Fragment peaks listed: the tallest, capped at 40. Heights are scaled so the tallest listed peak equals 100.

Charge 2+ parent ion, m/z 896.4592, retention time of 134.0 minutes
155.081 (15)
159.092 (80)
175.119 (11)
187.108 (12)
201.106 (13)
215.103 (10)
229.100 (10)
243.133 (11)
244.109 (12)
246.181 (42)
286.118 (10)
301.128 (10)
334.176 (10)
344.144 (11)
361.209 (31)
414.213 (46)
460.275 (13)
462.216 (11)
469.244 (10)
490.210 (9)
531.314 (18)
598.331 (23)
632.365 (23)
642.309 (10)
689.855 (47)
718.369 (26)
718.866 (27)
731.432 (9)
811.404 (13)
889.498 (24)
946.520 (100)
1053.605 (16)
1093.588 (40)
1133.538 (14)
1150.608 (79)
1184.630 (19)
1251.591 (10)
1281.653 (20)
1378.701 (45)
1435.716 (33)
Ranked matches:
- IGWGPMGFGGTVTAVDVK, probability 99%
PTMs: none
Molecular formula: C82H126N20O23S
Mass error: +0.7 ppm
Share of listed intensity explained: 84%
Cleavages seen: 14 of 17
Source protein: Fumarate hydratase (Fumarase) (fumB, O67654)
Neutral mass: 1790.904 Da
Peak labels:
* 155.08 = internal GP
* 159.09 = imm W
* 187.11 = internal VD-CO
* 201.11 = internal PM-CO
* 215.10 = internal VD
* 229.10 = internal PM
* 244.11 = internal GW
* 246.18 = y2
* 301.13 = internal GWG
* 361.21 = y3
* 414.21 = b4
* 460.28 = y4
* 490.21 = internal PMGFG
* 531.31 = y5
* 632.37 = y6
* 642.31 = b6
* 689.86 = y14++
* 718.37 = y15++
* 718.87 = y15++ isotope
* 731.43 = y7
* 811.40 = y16++
* 889.50 = y9
* 946.52 = y10
* 1093.59 = y11
* 1150.61 = y12
* 1281.65 = y13
* 1378.70 = y14
* 1435.72 = y15

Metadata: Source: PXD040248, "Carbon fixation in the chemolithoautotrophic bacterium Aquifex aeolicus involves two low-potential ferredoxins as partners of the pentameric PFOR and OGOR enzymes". Origin (species): Aquifex aeolicus. Conditions of this sample: strain: VF5; material: cells; medium: SME mineral medium with thiosulfate under H2/CO2; time: late exponential phase; extract: total protein extract (5% SDS), S-Trap digestion. Digestion protease: trypsin. Instrument: Q Exactive; fragmentation: HCD.